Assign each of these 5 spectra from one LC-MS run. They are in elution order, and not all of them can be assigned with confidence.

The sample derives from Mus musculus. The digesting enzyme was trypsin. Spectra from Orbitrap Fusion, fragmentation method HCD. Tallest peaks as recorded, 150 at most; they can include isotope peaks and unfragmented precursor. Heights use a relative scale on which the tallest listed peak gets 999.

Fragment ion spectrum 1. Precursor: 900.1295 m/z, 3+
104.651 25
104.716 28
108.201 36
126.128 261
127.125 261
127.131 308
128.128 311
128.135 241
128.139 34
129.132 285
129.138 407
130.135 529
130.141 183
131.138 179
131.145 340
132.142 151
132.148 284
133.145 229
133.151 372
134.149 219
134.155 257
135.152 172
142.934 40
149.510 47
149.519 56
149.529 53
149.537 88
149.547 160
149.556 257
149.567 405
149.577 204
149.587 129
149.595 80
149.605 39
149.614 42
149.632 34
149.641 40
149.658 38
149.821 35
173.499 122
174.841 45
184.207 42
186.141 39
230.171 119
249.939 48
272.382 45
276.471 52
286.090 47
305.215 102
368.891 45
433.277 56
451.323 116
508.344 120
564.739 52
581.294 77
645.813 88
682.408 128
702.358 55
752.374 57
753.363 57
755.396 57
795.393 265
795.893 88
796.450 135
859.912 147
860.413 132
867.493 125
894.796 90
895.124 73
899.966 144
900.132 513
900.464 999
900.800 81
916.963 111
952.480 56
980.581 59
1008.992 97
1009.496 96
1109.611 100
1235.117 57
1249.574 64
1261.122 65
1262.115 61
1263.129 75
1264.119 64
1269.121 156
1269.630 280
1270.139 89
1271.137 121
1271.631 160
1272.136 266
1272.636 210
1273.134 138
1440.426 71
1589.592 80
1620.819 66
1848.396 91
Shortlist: {"[TMTpro]-QAQQ[Deamidated]ERDELADEIANSSGK[TMTpro]": 0.55, "[TMTpro]-QAQ[Deamidated]QERDELADEIANSSGK[TMTpro]": 0.35}
Fragment assignments (top candidate):
451.323,y(1)
508.344,y(2)
682.408,y(4)
796.450,y(5)
867.493,y(6)
980.581,y(7)
1109.611,y(8)
433.277,b(1)
581.294,b(7)^2
645.813,b(8)^2
702.358,b(9)^2
795.393,b(11)^2
859.912,b(12)^2
1008.992,b(15)^2
900.132,parent^3
305.215,intact tag
126.128,reporter
127.125,reporter
127.131,reporter
128.128,reporter
128.135,reporter
128.139,reporter
129.132,reporter
129.138,reporter
130.135,reporter
130.141,reporter
131.138,reporter
131.145,reporter
132.142,reporter
132.148,reporter
133.145,reporter
133.151,reporter
134.149,reporter
134.155,reporter
135.152,reporter
795.893,b(11)^2 13C
860.413,b(12)^2 13C
900.464,parent^3 13C
900.800,parent^3 13C2
1009.496,b(15)^2 13C

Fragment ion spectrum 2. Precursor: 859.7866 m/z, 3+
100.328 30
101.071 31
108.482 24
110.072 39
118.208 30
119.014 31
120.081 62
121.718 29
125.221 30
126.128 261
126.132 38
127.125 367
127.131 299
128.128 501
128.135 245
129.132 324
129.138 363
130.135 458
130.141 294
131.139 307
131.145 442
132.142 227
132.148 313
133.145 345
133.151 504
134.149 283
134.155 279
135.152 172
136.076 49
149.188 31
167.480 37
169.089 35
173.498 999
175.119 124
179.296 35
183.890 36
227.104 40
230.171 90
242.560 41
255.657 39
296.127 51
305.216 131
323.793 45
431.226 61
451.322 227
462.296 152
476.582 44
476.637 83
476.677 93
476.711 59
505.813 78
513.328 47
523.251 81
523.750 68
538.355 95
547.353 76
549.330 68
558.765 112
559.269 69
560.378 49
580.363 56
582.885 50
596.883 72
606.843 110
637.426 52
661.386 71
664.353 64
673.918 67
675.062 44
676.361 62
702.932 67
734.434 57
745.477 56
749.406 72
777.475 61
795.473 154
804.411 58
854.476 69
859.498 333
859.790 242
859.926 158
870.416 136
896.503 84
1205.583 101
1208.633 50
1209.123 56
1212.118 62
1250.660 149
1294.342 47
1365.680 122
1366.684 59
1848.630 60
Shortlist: {"[TMTpro]-GK[TMTpro]TDSN[Deamidated]DLGPLPPGWEER": 0.85, "something unlisted": 0.15}
Fragment assignments:
175.119,y(1)
870.416,y(7)
1250.660,y(11)
1365.680,y(12)
505.813,b(4)^2
549.330,b(5)^2
606.843,b(6)^2
664.353,b(7)^2
749.406,b(9)^2
854.476,b(11)^2
859.790,parent^3
305.216,intact tag
126.128,reporter
126.132,reporter
127.125,reporter
127.131,reporter
128.128,reporter
128.135,reporter
129.132,reporter
129.138,reporter
130.135,reporter
130.141,reporter
131.139,reporter
131.145,reporter
132.142,reporter
132.148,reporter
133.145,reporter
133.151,reporter
134.149,reporter
134.155,reporter
135.152,reporter
1366.684,y(12) 13C

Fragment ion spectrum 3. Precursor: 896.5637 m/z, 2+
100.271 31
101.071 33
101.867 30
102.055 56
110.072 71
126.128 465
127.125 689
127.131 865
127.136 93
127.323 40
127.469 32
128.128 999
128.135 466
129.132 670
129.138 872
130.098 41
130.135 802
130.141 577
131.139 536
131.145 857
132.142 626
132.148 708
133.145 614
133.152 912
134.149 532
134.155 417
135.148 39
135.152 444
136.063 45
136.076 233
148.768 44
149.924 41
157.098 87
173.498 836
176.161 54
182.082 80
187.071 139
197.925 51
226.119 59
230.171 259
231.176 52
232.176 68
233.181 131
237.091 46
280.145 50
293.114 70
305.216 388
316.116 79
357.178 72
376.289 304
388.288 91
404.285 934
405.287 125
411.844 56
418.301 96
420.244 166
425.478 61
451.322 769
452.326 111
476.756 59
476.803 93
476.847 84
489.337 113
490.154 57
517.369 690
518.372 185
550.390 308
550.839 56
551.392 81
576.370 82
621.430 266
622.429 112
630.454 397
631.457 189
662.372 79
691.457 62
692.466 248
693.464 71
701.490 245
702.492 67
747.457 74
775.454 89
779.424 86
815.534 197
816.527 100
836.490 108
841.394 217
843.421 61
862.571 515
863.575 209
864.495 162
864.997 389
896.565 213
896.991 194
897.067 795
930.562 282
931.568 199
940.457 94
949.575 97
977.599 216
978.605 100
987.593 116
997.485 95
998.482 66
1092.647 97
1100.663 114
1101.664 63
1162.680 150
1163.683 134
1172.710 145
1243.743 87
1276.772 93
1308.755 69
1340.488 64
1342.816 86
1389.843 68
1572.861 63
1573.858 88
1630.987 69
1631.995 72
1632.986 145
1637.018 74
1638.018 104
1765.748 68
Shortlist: {"[TMTpro]-VLIANN[Deamidated]GIAAVK[TMTpro]": 0.99}
Fragment assignments:
451.322,y(1)
550.390,y(2)
621.430,y(3)
692.466,y(4)
862.571,y(6)
977.599,y(7)
1162.680,y(9)
404.285,b(1)
517.369,b(2)
630.454,b(3)
701.490,b(4)
815.534,b(5)
930.562,b(6)
1100.663,b(8)
376.289,a(1)
896.565,parent^2
357.178,int N[Deamidated]GIA
305.216,intact tag
126.128,reporter
127.125,reporter
127.131,reporter
127.136,reporter
128.128,reporter
128.135,reporter
129.132,reporter
129.138,reporter
130.135,reporter
130.141,reporter
131.139,reporter
131.145,reporter
132.142,reporter
132.148,reporter
133.145,reporter
133.152,reporter
134.149,reporter
134.155,reporter
135.148,reporter
135.152,reporter
405.287,b(1) 13C
452.326,y(1) 13C
518.372,b(2) 13C
551.392,y(2) 13C
622.429,y(3) 13C
631.457,b(3) 13C
693.464,y(4) 13C
702.492,b(4) 13C
863.575,y(6) 13C
931.568,b(6) 13C
978.605,y(7) 13C
1101.664,b(8) 13C
1163.683,y(9) 13C

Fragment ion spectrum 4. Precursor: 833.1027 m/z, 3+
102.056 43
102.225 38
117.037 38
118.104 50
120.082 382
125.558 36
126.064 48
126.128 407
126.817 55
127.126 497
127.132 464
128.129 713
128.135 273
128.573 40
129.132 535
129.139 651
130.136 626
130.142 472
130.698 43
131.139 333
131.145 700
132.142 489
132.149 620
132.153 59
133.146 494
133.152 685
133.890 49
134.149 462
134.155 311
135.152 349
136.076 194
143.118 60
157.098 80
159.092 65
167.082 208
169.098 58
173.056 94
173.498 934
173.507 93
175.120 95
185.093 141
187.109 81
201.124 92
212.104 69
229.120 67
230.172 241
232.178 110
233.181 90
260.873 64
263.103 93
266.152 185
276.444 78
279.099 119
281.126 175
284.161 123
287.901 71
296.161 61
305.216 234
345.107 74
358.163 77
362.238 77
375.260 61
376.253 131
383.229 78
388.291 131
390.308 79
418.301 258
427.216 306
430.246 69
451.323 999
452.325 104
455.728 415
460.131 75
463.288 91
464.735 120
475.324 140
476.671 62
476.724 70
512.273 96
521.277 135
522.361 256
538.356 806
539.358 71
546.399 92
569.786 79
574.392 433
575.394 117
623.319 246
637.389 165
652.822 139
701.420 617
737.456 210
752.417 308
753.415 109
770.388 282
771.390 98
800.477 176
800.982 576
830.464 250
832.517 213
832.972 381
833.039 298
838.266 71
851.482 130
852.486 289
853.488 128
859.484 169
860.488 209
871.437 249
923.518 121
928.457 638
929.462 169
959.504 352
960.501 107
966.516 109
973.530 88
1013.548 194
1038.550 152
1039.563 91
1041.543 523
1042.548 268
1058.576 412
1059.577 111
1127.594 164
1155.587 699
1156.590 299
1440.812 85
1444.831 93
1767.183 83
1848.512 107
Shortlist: {"[TMTpro]-ASC[Carbamidomethyl]FTGLNPSVVEEYSK[TMTpro] picked at isotope +1": 0.99}
Fragment assignments:
451.323,y(1)
538.356,y(2)
701.420,y(3)
830.464,y(4)
959.504,y(5)
1058.576,y(6)
376.253,b(1)
463.288,b(2)
623.319,b(3)
770.388,b(4)
871.437,b(5)
928.457,b(6)
1041.543,b(7)
1155.587,b(8)
521.277,y(6)-NH3^2
1013.548,a(7)
1127.594,a(8)
266.152,int PSV-H2O
284.161,int PSV
358.163,int VEE
383.229,int PSVV
512.273,int PSVVE
102.056,immonium E
120.082,immonium F
136.076,immonium Y
305.216,intact tag
126.128,reporter
127.126,reporter
127.132,reporter
128.129,reporter
128.135,reporter
129.132,reporter
129.139,reporter
130.136,reporter
130.142,reporter
131.139,reporter
131.145,reporter
132.142,reporter
132.149,reporter
132.153,reporter
133.146,reporter
133.152,reporter
134.149,reporter
134.155,reporter
135.152,reporter
452.325,y(1) 13C
539.358,y(2) 13C
771.390,b(4) 13C
929.462,b(6) 13C
960.501,y(5) 13C
1042.548,b(7) 13C
1059.577,y(6) 13C
1156.590,b(8) 13C

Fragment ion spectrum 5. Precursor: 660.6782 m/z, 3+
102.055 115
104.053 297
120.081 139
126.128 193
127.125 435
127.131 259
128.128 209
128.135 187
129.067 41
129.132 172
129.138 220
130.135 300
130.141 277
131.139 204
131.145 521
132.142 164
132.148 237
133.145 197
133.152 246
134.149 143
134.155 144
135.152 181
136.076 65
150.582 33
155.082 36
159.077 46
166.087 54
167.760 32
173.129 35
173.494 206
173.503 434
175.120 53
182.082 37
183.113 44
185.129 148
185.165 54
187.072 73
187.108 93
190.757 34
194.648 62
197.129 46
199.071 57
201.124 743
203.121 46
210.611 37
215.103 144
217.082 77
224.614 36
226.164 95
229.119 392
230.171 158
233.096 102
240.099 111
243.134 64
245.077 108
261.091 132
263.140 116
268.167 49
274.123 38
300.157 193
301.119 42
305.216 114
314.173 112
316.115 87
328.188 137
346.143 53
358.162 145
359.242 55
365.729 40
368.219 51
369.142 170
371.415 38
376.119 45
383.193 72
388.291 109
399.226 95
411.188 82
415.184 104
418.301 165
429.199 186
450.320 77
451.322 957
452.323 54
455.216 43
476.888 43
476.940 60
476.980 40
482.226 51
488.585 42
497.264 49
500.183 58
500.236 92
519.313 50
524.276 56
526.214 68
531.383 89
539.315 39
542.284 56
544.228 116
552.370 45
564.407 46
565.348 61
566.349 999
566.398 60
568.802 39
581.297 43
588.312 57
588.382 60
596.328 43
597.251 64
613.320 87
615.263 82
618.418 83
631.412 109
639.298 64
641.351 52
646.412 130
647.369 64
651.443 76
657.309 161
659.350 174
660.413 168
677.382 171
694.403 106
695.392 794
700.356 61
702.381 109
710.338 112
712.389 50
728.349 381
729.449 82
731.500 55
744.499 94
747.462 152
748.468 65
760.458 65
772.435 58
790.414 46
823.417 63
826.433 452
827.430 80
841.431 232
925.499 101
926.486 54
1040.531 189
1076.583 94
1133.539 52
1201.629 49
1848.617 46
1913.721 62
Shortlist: {"DLADELALVDVMEDK[TMTpro]": 0.99}
Fragment assignments:
451.322,y(1)
226.164,y(1)^2
566.349,y(2)
695.392,y(3)
826.433,y(4)
925.499,y(5)
1040.531,y(6)
229.119,b(2)
300.157,b(3)
415.184,b(4)
544.228,b(5)
657.309,b(6)
728.349,b(7)
841.431,b(8)
677.382,y(3)-H2O
526.214,b(5)-H2O
639.298,b(6)-H2O
710.338,b(7)-H2O
823.417,b(8)-H2O
201.124,a(2)
700.356,a(7)
159.077,int AD-CO
185.129,int LA
187.072,int AD
187.108,int VD-CO
215.103,int VD
217.082,int DE-CO
233.096,int ME-CO
243.134,int EL
245.077,int DE
261.091,int ME
314.173,int ELA
316.115,int ADE
328.188,int LVD
346.143,int DVM
358.162,int DEL
376.119,int MED
399.226,int ALVD
429.199,int LADE
102.055,immonium E
104.053,immonium M
305.216,intact tag
126.128,reporter
127.125,reporter
127.131,reporter
128.128,reporter
128.135,reporter
129.132,reporter
129.138,reporter
130.135,reporter
130.141,reporter
131.139,reporter
131.145,reporter
132.142,reporter
132.148,reporter
133.145,reporter
133.152,reporter
134.149,reporter
134.155,reporter
135.152,reporter
452.323,y(1) 13C
827.430,y(4) 13C